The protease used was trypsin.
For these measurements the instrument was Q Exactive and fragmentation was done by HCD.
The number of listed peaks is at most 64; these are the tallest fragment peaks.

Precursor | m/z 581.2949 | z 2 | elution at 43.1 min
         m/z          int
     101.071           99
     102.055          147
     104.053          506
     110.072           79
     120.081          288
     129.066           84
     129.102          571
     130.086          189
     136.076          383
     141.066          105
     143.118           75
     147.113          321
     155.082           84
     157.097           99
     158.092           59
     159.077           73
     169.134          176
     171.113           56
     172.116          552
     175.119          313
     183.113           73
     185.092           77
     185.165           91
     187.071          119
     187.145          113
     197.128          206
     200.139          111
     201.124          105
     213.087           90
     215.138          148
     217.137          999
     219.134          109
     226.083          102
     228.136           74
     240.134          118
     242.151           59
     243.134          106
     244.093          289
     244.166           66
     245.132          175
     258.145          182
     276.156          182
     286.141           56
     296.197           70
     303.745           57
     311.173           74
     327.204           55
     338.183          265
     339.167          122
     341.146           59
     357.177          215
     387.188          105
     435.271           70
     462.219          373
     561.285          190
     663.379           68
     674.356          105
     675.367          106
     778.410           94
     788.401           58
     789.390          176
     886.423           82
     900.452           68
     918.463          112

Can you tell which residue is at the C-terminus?
Lysine (K)

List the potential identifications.
MLENLVGEEK
Estimated confidence: confident, 99%
Could also be: none found

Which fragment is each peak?
102.055 is Imm-E; 104.053 is Imm-M; 129.102 is y1-H2O; 130.086 is y1-NH3; 147.113 is y1; 217.137 is a2; 245.132 is b2; 258.145 is y2-H2O; 276.156 is y2; 286.141 is internal-VGE; 327.204 is internal-NLV; 339.167 is internal-LEN-H2O; 357.177 is internal-LEN; 387.188 is y3-H2O; 462.219 is y4; 561.285 is y5; 788.401 is y7; 886.423 is b8

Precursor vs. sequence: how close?
Calc. m/z 581.2946, error +0.4 ppm.

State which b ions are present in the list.
b2 and b8.

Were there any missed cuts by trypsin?
Missed cleavages: none.

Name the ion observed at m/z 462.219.
The peak at m/z 462.219 comes from y4, that is, the last 4 residues (GEEK), charge 1+.